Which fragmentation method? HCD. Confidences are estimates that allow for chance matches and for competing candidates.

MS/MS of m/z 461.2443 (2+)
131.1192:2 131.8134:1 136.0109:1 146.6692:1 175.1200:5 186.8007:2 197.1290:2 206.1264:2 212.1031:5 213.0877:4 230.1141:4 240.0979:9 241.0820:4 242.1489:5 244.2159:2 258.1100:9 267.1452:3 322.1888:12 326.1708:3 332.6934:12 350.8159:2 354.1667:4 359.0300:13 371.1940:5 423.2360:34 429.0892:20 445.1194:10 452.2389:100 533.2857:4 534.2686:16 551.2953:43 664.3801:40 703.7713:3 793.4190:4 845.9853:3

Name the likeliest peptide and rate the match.
QEIQTFR [high, 99%]

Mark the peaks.
y1 175.12, a2 230.11, b2-H2O 240.10, b2-NH3 241.08, int. IQ 242.15, b2 258.11, y4-H2O(2+) 267.15, y2 322.19, y5(2+) 332.69, b3-NH3 354.17, b3 371.19, y3 423.24, prec-H2O(2+) 452.24, y4-H2O 533.29, y4-NH3 534.27, y4 551.30, y5 664.38, y6 793.42